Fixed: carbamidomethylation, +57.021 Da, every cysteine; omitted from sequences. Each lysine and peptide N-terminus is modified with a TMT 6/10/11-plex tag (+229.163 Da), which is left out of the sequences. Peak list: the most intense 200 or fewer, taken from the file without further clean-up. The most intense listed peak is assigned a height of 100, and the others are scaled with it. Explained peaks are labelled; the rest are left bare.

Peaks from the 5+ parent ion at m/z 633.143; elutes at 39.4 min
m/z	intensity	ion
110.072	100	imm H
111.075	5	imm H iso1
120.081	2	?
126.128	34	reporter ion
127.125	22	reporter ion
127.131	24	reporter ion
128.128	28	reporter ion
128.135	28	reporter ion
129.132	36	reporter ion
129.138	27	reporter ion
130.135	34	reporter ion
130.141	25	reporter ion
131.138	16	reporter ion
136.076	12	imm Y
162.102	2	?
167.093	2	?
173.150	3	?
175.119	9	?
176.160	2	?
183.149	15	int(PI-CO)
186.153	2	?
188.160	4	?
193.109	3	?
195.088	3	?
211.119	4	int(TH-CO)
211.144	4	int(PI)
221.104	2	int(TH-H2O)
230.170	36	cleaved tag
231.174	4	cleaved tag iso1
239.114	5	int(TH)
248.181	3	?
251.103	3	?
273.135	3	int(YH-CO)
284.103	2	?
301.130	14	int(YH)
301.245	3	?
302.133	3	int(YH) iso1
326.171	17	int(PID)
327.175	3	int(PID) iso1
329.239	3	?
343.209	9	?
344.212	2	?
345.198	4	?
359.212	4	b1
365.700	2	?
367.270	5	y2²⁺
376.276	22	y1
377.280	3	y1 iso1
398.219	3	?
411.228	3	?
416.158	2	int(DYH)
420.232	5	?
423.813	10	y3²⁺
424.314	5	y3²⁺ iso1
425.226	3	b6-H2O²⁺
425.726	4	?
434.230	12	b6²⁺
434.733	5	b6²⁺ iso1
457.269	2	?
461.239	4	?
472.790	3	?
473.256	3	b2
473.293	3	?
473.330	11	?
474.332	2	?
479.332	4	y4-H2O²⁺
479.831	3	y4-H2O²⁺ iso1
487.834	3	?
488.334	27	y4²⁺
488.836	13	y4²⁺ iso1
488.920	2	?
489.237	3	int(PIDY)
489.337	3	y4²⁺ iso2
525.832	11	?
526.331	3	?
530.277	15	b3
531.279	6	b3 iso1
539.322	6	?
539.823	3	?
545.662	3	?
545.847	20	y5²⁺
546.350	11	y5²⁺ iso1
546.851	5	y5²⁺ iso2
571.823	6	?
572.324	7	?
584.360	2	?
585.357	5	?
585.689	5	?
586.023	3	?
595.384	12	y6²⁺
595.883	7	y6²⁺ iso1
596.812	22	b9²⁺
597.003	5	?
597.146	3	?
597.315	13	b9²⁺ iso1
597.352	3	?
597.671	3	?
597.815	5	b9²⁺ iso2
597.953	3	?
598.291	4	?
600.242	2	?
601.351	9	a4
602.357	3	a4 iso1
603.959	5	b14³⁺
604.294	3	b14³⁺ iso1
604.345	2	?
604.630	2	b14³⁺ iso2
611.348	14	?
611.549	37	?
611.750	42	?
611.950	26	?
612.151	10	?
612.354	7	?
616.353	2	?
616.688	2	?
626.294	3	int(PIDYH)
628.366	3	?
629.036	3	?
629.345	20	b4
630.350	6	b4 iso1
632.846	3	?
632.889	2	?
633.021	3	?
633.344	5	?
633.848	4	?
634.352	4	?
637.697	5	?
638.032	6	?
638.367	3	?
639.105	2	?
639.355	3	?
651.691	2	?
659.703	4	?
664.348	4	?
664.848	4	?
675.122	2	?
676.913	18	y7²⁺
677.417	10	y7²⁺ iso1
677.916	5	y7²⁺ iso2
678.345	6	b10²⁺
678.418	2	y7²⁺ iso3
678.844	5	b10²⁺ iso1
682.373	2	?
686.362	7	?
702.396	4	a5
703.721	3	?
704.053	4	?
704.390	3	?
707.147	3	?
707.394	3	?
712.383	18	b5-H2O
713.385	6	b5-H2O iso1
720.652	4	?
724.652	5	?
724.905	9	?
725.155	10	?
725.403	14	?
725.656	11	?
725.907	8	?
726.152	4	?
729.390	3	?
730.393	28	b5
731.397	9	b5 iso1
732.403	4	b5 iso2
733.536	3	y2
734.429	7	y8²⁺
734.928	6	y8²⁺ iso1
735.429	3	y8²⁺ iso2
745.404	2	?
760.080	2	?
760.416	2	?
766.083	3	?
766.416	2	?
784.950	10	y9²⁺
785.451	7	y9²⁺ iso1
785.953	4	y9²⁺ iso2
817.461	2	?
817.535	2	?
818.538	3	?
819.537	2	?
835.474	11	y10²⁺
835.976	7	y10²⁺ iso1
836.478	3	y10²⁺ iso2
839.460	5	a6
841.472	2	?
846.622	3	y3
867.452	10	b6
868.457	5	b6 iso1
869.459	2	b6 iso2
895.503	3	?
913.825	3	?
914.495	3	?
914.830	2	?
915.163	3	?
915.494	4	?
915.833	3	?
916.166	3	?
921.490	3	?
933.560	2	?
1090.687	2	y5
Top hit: ENGVTHPIDYHTTDYVDEIKK
Posterior probability: 99%
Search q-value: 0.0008
Source protein: Synaptic vesicle membrane protein VAT-1 homolog (Vat1, Q62465)
Precursor neutral mass: 3160.679 Da
Order not shown by the fragments: P7-D9

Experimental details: Sample: Mus musculus. Conditions of this sample: strain: C57BL/6 background; material: tibialis anterior muscle; health: mixed: healthy and Duchenne muscular dystrophy models; time: 16 weeks of age; multiplexed genotypes: wild type, mdx, mdx52 (3 mice each); fraction: IEF fraction 69. The enzyme used for digestion was trypsin. Setup: Q Exactive, HCD.